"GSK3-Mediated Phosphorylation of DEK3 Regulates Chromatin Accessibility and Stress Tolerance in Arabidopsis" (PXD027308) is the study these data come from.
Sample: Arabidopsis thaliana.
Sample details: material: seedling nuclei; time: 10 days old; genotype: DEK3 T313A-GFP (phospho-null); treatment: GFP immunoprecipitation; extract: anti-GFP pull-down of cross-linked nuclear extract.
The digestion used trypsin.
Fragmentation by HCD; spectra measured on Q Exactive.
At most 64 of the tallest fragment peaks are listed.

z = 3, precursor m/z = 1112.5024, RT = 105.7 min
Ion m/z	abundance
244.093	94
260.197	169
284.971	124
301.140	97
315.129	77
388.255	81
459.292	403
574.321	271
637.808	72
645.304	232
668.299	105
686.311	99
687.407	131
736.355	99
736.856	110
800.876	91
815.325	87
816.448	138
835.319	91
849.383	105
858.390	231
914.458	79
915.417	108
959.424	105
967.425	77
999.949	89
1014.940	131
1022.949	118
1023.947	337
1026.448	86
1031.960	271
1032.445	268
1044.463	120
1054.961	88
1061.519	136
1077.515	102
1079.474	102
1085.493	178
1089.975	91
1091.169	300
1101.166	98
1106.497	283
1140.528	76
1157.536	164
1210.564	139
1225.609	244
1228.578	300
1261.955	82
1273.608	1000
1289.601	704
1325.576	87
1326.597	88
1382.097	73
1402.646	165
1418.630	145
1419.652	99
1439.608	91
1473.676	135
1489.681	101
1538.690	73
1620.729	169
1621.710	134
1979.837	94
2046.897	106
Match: ENAGGKETQELAKDEDMAEPDNM[Oxidation]EIDAQIK
Probability: 99%
PTMs: oxidation on M23
Elemental formula: C135H219N37O57S2
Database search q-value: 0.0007
Order not shown by the fragments: E1-N2, G4-E7, T8-Q9, P20-D21, N22-M23, I29-K30
Peaks accounted for:
260.197 → y2+
388.255 → y3+
459.292 → y4+
574.321 → y5+
687.407 → y6+
816.448 → y7+
1077.515 → y9+
1289.601 → y11+
645.304 → y11++
1418.630 → y12+
1489.681 → y13+
1620.729 → y14+
1979.837 → y17+
1089.975 → y19++
244.093 → b2+
315.129 → b3+
686.311 → b7+
915.417 → b9+
1044.463 → b10+
1157.536 → b11+
1228.578 → b12+
736.355 → b14++
800.876 → b15++
858.390 → b16++
959.424 → b18++
2046.897 → b19+
1023.947 → b19++
1225.609 → y11-CH4SO+
1473.676 → y26-H2O++
668.299 → b7-H2O+
1026.448 → b10-H2O+
1140.528 → b11-NH3+
1210.564 → b12-H2O+
849.383 → b16-H2O++
1014.940 → b19-H2O++
1091.169 → precursor-CH4SO+++
1106.497 → precursor-H2O+++
736.856 → b14++ M+1